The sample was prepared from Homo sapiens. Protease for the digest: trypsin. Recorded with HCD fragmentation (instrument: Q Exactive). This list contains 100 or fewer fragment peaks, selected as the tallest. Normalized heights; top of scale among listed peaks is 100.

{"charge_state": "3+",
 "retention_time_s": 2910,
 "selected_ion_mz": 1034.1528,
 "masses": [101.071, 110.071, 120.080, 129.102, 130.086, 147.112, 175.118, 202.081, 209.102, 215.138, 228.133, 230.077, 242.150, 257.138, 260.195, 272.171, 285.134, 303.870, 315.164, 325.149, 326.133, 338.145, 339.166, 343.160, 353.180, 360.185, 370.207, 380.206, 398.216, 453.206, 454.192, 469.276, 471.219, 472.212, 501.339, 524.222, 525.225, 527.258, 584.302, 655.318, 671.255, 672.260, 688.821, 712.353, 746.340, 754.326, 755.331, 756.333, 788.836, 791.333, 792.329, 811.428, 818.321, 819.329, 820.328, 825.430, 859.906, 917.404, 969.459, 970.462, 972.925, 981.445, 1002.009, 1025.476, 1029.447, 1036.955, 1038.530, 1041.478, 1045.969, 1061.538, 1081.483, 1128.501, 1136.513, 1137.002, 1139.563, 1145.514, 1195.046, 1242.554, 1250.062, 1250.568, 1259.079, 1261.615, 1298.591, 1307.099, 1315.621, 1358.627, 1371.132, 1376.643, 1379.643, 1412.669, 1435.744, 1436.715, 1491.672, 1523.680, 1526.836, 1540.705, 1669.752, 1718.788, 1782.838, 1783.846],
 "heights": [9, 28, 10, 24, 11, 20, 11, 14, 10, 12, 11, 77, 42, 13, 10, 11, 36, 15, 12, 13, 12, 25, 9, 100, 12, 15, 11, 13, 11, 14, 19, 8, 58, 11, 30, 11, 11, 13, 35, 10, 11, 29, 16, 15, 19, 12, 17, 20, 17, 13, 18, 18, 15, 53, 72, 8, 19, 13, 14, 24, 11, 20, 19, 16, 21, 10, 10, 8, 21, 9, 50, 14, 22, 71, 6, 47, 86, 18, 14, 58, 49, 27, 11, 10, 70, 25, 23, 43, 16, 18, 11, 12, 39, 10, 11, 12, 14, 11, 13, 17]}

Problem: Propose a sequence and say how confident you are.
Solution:
- NDLQLQVQAEQDNLN(+0.98)DAEERC(+57.02)DQLIK (secure, 99%)

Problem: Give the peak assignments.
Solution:
  343.16 b3
  1195.05 y20++
  230.08 b2
  1137.00 y19-NH3++
  1315.62 y22++
  471.22 b4
  1250.57 y21-NH3++
  1081.48 y18++
  1259.08 y21++
  1145.51 y19++
  1376.64 y11
  242.15 int LQ
  1491.67 y12
  584.30 b5
  501.34 y4
  1261.62 y10
  1358.63 y11-H2O
  129.10 y1-H2O
  1371.13 y23-NH3++
  1136.51 y19-H2O++
  1045.97 y17++
  147.11 y1
  981.45 y16++
  859.91 y14++
  746.34 y12++
  454.19 b4-NH3
  811.43 b7
  688.82 y11++
  1379.64 y23++
  712.35 b6
  1250.06 y21-H2O++
  453.21 b4-H2O
  202.08 a2
  325.15 b3-H2O
  315.16 a3
  326.13 b3-NH3
  228.13 int QV
  1718.79 y14
  130.09 y1-NH3
  972.93 y16-NH3++
  370.21 int QLQ
  1036.96 y17-H2O++
  1307.10 y22-NH3++
  260.20 y2
  101.07 imm. Q
  1061.54 y8
  469.28 int QLQV
  1139.56 b10

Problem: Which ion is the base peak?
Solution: The signal at m/z 343.160 is annotated b3: the first 3 residues (NDL), charge 1+.

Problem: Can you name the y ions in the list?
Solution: y1, y2, y4, y8, y10, y11, y12, y14, y16, y17, y18, y19, y20, y21, y22 and y23.